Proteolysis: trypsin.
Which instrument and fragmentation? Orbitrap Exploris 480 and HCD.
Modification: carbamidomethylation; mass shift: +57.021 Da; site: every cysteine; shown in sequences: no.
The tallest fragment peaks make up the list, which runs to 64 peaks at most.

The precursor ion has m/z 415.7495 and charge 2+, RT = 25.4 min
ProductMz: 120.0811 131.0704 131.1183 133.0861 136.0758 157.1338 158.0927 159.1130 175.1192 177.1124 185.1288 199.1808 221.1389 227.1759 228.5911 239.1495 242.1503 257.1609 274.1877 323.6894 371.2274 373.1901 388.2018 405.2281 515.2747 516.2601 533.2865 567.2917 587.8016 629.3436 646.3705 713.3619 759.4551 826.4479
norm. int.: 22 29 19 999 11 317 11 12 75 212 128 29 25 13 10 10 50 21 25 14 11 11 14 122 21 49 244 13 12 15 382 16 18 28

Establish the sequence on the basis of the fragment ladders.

A precursor at m/z 415.7495 with charge 2+ means a neutral mass of 829.484 Da.

Beginning at water plus a proton (19.018), read the y ions from the C-terminus:
y1 175.1192: +156.1014 = R
y2 274.1877: +99.0685 = V
y3 405.2281: +131.0404 = M
y4 533.2865: +128.0584 = Q
y5 646.3705: +113.0840 = L/I
y6 759.4551: +113.0846 = L/I
Going from the last y ion to the whole peptide (MH+): 71.04 = A

The peptide in the match is ALLQMVR, at 829.484 Da by calculation. Telling L from I takes more than these masses.

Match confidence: 0.95
Peak identities: a2 (157.1338) | y1-NH3 (158.0927) | y1 (175.1192) | b2 (185.1288) | LL-CO internal (199.1808) | LL internal (227.1759) | LQ internal (242.1503) | y2-NH3 (257.1609) | y2 (274.1877) | y5 2+ (323.6894) | LQM internal (373.1901) | y3-NH3 (388.2018) | y3 (405.2281) | y4-H2O (515.2747) | y4-NH3 (516.2601) | y4 (533.2865) | y5-NH3 (629.3436) | y5 (646.3705) | y6 (759.4551)